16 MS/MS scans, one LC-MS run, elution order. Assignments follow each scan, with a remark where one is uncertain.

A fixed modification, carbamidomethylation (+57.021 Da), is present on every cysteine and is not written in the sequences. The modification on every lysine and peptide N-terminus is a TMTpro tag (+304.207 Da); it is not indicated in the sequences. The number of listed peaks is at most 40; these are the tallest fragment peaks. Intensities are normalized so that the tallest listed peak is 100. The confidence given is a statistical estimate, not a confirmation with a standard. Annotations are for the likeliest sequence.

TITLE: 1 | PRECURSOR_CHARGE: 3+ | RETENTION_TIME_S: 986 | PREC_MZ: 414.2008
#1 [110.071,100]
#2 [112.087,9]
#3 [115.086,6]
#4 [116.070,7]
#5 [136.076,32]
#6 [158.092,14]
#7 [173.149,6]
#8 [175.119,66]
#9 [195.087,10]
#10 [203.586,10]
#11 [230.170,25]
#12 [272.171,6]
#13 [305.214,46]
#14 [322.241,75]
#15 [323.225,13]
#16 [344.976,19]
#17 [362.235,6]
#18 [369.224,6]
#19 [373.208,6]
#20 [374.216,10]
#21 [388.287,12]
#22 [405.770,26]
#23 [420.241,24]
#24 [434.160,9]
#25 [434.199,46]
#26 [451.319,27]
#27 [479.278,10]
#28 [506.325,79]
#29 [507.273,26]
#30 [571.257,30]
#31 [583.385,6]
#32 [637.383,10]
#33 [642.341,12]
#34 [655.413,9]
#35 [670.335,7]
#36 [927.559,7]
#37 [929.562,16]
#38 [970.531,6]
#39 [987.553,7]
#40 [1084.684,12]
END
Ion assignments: 110.07 [imm H] | 175.12 [y1] | 305.21 [whole tag] | 434.20 [y4] | 136.08 [imm Y] | 571.26 [y5] | 507.27 [b2] | 420.24 [b1] | 158.09 [y1-17] | 642.34 [a3] | 195.09 [internal-HG] | 479.28 [a2] | 112.09 [imm R-17] | 670.34 [b3]
Best candidate: DSYHGSDR
P(correct): 0.85
Not ruled out: something else, 0.15
Modifications: only the fixed ones
Measured neutral mass: 1239.581 Da
Stretches of unproven order: G5-D7

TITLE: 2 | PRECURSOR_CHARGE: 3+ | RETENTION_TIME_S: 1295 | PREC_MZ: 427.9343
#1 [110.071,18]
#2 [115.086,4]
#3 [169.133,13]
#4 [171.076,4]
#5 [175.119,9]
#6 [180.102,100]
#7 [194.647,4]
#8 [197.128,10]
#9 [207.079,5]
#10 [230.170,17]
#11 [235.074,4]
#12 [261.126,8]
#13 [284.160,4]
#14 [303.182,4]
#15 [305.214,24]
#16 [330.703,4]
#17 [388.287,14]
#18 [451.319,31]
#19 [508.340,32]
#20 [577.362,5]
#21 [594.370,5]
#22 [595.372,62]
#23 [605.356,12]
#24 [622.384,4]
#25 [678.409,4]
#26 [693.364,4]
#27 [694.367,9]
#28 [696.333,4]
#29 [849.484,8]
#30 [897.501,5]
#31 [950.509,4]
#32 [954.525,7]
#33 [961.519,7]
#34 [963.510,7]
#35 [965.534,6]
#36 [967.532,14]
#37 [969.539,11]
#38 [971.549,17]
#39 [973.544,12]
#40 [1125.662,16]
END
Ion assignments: 508.34 [y2] | 451.32 [y1] | 305.21 [whole tag] | 605.36 [y3-17] | 330.70 [b4^2] | 622.38 [y3] | 303.18 [y3-17^2]
Best candidate: AARGNGK
P(correct): 0.50
Not ruled out: something else, 0.50
Measured neutral mass: 1280.781 Da

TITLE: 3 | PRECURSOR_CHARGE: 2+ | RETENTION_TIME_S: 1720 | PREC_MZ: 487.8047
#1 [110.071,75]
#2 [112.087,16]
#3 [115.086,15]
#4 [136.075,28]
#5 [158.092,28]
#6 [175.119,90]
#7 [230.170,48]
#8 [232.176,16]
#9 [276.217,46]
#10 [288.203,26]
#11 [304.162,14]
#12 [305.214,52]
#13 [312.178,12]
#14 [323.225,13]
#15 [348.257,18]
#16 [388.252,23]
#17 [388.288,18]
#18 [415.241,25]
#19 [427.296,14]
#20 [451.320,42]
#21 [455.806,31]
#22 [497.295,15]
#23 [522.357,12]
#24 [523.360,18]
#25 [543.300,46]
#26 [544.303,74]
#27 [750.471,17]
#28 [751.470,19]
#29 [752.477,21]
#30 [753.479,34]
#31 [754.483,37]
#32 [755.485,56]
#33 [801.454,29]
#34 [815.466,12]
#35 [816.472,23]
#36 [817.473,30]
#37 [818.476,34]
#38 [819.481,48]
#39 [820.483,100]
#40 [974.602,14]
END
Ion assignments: no ion series assigned
Best candidate: no confident match
Measured neutral mass: 973.595 Da

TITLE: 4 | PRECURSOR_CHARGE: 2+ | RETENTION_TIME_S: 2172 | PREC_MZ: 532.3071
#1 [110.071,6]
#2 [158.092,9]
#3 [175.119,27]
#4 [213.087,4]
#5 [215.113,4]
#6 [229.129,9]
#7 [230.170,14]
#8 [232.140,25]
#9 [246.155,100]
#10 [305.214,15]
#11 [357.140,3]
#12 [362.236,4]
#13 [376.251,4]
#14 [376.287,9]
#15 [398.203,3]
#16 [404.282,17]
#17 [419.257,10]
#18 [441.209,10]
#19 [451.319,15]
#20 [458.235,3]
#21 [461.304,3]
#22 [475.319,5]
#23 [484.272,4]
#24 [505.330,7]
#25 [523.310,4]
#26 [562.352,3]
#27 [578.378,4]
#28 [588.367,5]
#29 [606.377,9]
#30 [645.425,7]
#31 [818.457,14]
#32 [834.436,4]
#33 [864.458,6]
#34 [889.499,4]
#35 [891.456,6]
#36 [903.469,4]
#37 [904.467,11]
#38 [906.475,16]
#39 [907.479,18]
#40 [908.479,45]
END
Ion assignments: 246.16 [y2] | 175.12 [y1] | 404.28 [b1] | 305.21 [whole tag] | 818.46 [b5] | 441.21 [y4-17] | 158.09 [y1-17] | 229.13 [y2-17] | 376.29 [a1] | 606.38 [b3] | 505.33 [b2] | 588.37 [b3-18] | 889.50 [b6] | 578.38 [a3] | 213.09 [internal-PD] | 458.24 [y4]
Best candidate: VTTPDAR
P(correct): 0.70
Not ruled out: something else, 0.30
Measured neutral mass: 1062.600 Da

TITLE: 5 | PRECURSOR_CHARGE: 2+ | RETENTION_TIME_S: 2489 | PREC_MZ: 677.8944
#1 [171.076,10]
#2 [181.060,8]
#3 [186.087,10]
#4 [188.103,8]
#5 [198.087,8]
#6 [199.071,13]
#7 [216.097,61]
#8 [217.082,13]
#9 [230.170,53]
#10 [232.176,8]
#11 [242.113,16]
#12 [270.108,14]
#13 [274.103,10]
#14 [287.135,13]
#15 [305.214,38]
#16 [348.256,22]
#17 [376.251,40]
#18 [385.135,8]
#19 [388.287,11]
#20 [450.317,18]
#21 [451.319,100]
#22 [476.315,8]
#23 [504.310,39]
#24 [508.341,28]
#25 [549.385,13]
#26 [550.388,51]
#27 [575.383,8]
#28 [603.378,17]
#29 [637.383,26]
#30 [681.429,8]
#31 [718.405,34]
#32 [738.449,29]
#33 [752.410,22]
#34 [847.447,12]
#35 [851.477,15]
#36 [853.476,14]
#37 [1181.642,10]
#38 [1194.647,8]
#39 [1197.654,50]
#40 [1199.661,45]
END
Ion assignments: 451.32 [y1] | 376.25 [b1] | 305.21 [whole tag] | 718.41 [b5] | 508.34 [y2] | 637.38 [y3] | 348.26 [a1] | 847.45 [b6]
Best candidate: ALDGGEGK
P(correct): 0.55
Not ruled out: something else, 0.45
Measured neutral mass: 1353.774 Da

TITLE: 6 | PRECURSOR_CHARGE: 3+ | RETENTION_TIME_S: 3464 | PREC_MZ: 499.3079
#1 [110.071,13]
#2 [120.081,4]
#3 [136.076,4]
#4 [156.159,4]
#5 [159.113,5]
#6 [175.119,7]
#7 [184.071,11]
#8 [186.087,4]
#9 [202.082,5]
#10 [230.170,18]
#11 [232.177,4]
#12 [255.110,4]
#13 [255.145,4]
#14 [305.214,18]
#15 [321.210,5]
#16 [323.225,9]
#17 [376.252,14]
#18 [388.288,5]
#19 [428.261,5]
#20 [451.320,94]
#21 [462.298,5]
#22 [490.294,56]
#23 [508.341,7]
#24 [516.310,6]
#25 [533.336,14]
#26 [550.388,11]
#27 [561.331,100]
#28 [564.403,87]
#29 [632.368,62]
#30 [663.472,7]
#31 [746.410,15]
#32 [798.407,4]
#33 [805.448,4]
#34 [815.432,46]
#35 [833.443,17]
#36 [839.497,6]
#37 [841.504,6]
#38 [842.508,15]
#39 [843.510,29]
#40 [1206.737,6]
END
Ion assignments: no ion series assigned
Best candidate: none found
Measured neutral mass: 1494.902 Da

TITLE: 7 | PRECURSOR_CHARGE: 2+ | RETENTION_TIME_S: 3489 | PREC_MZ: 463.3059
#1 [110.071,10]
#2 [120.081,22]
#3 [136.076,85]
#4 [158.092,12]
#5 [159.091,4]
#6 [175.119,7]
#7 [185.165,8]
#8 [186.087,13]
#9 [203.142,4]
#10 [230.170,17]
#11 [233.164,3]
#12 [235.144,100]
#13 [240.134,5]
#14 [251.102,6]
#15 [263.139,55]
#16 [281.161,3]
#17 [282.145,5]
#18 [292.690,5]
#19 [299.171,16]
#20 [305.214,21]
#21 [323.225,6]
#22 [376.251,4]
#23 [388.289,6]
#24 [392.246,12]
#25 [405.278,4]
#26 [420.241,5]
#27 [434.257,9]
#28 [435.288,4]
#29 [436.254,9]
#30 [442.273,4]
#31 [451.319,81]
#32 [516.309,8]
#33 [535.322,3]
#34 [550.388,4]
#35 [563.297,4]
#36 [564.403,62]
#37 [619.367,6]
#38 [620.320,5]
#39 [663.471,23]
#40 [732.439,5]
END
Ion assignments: no ion series assigned
Best candidate: unknown
Measured neutral mass: 924.597 Da

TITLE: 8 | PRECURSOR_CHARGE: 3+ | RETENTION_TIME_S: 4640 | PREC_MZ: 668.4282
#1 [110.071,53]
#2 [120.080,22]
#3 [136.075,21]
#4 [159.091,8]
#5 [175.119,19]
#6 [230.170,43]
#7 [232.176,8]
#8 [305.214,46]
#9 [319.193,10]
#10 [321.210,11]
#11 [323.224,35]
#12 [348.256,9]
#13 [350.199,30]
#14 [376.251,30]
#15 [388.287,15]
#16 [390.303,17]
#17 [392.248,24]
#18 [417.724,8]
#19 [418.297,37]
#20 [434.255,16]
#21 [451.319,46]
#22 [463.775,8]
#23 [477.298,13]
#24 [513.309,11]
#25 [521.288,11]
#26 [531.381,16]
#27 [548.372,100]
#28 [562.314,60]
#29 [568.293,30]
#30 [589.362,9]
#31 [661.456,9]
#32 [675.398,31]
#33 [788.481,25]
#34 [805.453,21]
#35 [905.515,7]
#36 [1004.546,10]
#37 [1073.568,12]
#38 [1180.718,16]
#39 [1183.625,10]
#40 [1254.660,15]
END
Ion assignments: no ion series assigned
Best candidate: unidentified
Measured neutral mass: 2002.263 Da

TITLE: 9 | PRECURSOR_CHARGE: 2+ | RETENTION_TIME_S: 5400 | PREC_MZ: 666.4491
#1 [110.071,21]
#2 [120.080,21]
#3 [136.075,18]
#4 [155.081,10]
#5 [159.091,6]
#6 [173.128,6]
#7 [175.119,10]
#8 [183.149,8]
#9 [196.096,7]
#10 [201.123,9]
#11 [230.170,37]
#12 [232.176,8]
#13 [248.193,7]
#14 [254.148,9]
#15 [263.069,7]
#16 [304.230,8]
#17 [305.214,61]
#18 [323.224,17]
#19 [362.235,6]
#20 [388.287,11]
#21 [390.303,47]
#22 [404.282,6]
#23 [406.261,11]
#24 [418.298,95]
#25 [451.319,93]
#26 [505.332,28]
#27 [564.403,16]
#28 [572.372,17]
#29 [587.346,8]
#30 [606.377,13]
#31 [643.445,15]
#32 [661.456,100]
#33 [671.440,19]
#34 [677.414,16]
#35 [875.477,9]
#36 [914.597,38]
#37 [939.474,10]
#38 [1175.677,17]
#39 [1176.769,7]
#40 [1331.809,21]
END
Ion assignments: 661.46 [y3] | 418.30 [b1] | 451.32 [y1] | 305.21 [whole tag] | 390.30 [a1] | 914.60 [y6] | 671.44 [b4] | 572.37 [b3] | 564.40 [y2] | 643.45 [y3-18] | 155.08 [internal-PG] | 254.15 [internal-PGV]
Best candidate: LPGVPIK
P(correct): 0.70
Not ruled out: something else, 0.30
Measured neutral mass: 1330.884 Da

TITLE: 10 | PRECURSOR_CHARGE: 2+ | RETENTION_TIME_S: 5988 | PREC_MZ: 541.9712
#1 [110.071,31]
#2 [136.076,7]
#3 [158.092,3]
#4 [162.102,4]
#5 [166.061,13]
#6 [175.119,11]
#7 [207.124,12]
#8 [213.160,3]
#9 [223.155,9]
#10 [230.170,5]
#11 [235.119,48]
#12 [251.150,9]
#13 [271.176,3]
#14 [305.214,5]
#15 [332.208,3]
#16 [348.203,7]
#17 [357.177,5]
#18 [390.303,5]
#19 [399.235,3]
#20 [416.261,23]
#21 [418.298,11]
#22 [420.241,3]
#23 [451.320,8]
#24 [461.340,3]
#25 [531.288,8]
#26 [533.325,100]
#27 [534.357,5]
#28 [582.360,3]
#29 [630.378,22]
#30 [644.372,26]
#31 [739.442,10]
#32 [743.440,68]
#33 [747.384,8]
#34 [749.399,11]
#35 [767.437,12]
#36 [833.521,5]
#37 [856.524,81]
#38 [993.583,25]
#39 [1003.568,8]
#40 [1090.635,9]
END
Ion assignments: no ion series assigned
Best candidate: no reliable match
Measured neutral mass: 1081.928 Da
Some peaks fit a peptide that may have been co-isolated: LDPHLVLDQLR, 3+, precursor 541.66. Ions: 175.12 [y1] | 416.26 [y3] | 531.29 [y4] | 533.33 [b2] | 630.38 [b3] | 644.37 [y5] | 743.44 [y6] | 767.44 [b4] | 856.52 [y7] | 993.58 [y8] | 1090.64 [y9]

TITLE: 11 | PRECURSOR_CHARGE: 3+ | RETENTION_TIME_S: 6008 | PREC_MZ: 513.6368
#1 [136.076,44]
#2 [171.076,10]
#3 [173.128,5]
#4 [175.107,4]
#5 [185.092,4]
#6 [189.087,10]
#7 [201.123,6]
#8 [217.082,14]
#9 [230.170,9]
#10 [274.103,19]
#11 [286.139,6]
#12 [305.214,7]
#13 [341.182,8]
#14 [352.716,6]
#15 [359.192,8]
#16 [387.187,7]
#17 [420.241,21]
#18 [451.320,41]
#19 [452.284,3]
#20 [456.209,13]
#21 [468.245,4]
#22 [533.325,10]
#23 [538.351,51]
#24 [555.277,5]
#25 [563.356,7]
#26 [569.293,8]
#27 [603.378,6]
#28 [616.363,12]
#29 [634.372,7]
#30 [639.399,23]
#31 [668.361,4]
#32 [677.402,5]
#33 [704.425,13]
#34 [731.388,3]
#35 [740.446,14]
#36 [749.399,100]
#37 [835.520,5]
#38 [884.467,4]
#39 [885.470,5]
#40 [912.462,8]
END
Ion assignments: no ion series assigned
Best candidate: unknown
Measured neutral mass: 1537.889 Da

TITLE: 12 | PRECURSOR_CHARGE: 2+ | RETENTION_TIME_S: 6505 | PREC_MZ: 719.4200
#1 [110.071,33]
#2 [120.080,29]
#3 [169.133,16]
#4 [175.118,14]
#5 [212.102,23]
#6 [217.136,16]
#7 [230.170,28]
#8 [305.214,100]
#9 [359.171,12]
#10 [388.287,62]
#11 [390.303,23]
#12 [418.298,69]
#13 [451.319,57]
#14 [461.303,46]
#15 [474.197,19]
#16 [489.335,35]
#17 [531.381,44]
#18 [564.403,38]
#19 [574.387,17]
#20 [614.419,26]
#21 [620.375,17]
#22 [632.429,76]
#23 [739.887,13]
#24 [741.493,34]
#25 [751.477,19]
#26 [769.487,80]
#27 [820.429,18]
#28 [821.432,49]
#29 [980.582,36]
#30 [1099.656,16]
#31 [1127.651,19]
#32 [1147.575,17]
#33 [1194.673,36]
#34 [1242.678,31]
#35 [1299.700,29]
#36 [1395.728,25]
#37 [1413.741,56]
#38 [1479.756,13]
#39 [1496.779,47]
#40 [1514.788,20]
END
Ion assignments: no ion series assigned
Best candidate: none found
Measured neutral mass: 1436.825 Da

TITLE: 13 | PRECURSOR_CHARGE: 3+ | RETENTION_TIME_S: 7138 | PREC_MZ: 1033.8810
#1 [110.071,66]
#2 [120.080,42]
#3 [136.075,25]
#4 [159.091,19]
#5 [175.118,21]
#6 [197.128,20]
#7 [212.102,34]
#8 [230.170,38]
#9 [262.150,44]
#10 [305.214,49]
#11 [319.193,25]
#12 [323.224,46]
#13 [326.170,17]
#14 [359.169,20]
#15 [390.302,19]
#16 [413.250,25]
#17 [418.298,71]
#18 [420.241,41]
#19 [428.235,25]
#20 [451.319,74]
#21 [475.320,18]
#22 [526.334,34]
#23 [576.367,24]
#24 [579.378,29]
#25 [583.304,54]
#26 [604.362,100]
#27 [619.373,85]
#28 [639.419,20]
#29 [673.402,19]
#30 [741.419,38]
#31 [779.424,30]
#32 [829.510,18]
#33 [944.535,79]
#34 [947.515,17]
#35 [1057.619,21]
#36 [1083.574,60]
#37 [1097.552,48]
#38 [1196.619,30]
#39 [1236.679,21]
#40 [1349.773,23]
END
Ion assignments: no ion series assigned
Best candidate: none found
Measured neutral mass: 3098.621 Da

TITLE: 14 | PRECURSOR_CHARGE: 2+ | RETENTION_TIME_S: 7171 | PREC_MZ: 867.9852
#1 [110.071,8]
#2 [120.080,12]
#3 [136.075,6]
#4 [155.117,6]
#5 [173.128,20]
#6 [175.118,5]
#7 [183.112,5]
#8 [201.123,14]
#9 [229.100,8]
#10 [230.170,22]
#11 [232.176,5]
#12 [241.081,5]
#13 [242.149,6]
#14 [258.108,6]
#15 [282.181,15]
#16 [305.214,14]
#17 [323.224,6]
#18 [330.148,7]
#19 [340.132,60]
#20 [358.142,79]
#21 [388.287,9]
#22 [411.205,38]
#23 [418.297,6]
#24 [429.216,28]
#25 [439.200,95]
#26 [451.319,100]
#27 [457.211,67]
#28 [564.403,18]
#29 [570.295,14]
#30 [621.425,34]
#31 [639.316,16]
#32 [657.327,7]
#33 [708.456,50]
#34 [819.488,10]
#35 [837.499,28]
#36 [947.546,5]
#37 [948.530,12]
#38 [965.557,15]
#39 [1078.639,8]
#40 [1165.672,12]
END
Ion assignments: no ion series assigned
Best candidate: unknown
Measured neutral mass: 1733.956 Da

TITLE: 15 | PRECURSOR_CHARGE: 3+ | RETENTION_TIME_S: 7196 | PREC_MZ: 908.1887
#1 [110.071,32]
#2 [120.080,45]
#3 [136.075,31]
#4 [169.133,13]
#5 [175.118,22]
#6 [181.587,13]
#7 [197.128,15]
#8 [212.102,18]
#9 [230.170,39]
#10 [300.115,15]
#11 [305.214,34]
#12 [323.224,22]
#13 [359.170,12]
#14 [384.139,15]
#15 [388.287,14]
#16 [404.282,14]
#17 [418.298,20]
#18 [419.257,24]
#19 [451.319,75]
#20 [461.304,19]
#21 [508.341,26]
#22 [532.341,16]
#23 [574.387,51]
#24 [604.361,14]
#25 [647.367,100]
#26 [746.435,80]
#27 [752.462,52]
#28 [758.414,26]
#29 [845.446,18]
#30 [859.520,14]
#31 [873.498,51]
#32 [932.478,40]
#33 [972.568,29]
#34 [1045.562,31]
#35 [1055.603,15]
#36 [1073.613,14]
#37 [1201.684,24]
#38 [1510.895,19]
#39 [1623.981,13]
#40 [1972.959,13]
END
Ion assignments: no ion series assigned
Best candidate: unknown
Measured neutral mass: 2721.544 Da

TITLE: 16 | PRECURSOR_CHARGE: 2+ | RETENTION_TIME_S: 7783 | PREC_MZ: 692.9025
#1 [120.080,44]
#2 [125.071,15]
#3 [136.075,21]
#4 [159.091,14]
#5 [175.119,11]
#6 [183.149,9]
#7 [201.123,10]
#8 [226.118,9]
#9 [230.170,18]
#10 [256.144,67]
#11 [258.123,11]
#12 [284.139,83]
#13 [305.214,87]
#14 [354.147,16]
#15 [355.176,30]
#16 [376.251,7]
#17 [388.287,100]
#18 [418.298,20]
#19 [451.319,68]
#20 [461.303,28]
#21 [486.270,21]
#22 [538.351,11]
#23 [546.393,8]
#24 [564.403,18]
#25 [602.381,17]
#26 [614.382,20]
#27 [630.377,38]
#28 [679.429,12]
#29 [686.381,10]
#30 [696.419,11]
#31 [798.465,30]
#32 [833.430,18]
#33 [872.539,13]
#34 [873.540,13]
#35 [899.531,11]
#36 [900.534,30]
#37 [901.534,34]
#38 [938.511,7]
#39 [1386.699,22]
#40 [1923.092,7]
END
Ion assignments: no ion series assigned
Best candidate: no confident match
Measured neutral mass: 1383.790 Da

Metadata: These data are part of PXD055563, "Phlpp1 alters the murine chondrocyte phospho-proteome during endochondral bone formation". Source species: Mus musculus. Recorded for this sample: material: chondrocytes; extract: total protein (unenriched); fraction: 09. The proteins underwent trypsin digestion. Recorded on Orbitrap Fusion Lumos.